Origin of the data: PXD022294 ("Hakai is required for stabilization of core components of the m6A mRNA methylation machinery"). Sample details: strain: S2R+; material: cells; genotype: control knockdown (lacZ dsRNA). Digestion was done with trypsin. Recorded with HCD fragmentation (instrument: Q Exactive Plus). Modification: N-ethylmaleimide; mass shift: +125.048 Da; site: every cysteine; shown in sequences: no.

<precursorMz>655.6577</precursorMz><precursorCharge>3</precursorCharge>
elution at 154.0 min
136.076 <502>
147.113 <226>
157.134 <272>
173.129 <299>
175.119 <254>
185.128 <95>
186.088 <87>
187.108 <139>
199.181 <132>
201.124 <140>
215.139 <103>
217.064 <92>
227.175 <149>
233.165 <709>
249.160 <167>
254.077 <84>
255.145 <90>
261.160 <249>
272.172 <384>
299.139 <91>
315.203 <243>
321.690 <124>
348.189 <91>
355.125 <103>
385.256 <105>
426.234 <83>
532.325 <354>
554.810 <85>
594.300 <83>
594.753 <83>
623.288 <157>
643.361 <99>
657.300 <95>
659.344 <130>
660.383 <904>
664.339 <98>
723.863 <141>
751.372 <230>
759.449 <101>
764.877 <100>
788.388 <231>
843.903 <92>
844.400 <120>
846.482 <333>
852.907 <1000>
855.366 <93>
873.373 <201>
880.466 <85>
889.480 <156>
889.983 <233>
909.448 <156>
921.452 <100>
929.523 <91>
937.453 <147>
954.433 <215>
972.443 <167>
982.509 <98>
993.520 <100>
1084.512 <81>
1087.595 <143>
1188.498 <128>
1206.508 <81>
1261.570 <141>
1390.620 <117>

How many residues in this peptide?
Its length is 17 residues.

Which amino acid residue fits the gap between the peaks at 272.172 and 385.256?
The two peaks differ by 113.084; this matches leucine or isoleucine (L/I), residue mass 113.084.

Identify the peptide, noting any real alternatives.
SIFAHDDSVM(ox)SVQFIPR [confident, 99%]

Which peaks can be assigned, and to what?
173.13 = a2, 175.12 = y1, 201.12 = b2, 255.15 = y2-NH3, 272.17 = y2, 348.19 = b3, 385.26 = y3, 532.33 = y4, 594.75 = b11-H2O(2+), 643.36 = y5-NH3, 660.38 = y5, 759.45 = y6, 846.48 = y7, 855.37 = b8-H2O, 873.37 = b8, 929.52 = y8-CH4SO, 954.43 = b9-H2O, 972.44 = b9, 993.52 = y8, 1188.50 = b11-H2O, 1206.51 = b11